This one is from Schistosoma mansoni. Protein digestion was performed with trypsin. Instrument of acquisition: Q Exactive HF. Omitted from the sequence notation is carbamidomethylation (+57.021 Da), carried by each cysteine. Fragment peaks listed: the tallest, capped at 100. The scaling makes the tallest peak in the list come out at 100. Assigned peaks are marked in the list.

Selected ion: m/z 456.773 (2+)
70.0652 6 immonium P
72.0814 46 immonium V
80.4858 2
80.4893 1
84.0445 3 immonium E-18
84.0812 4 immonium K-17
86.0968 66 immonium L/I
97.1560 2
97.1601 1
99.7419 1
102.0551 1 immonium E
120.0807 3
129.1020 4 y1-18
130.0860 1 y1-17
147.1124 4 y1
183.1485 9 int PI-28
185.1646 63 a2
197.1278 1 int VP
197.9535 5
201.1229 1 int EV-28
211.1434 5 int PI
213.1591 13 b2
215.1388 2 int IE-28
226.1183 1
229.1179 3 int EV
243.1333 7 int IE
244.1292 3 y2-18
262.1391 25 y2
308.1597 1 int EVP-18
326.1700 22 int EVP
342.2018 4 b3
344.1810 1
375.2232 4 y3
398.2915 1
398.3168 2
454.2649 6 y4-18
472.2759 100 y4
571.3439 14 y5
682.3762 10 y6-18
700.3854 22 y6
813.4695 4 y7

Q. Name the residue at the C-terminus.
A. K = lysine.

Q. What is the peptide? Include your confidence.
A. {"VIEVPIDK": "99%"}